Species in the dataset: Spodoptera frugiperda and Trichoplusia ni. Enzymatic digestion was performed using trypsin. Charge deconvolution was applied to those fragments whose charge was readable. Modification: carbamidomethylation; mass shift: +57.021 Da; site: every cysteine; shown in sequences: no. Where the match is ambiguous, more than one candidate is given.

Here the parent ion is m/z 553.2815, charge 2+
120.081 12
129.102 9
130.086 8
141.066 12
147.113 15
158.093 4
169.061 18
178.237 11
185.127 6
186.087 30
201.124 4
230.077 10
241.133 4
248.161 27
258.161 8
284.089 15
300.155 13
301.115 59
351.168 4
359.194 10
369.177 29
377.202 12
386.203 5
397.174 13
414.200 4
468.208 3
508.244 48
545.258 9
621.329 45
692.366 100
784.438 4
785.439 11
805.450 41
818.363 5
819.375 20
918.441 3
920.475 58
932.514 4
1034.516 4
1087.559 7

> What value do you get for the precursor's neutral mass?
That works out to 1104.548 Da: (m/z − 1.00728) × 2.

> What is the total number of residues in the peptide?
The peptide is 10 residues long.

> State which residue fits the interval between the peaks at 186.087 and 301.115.
Peak-to-peak difference 115.028; matches aspartate (D), residue mass 115.027.

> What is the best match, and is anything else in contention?
  ANDLAIMETK, probability 99%

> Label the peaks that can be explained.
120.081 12 n/a
129.102 9 y1-H2O
130.086 8 y1-NH3
141.066 12 n/a
147.113 15 y1
158.093 4 a2
169.061 18 b2-NH3
178.237 11 n/a
185.127 6 internal LA
186.087 30 b2
201.124 4 n/a
230.077 10 internal ND
241.133 4 n/a
248.161 27 y2
258.161 8 n/a
284.089 15 b3-NH3
300.155 13 internal DLA
301.115 59 b3
351.168 4 n/a
359.194 10 y3-H2O
369.177 29 n/a
377.202 12 y3
386.203 5 a4
397.174 13 b4-NH3
414.200 4 b4
468.208 3 b5-NH3
508.244 48 y4
545.258 9 n/a
621.329 45 y5
692.366 100 y6
784.438 4 n/a
785.439 11 n/a
805.450 41 y7
818.363 5 n/a
819.375 20 n/a
918.441 3 n/a
920.475 58 y8
932.514 4 n/a
1034.516 4 y9
1087.559 7 n/a

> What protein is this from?
Centromere-associated protein E-like isoform X1 (LOC113507252, A0A7E5X0I2, Trichoplusia ni), residues 1320 to 1329.

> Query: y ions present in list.
y1, y2, y3, y4, y5, y6, y7, y8 and y9.

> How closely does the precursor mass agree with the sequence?
The deviation from the calculated m/z of 553.2815 is -0.1 ppm.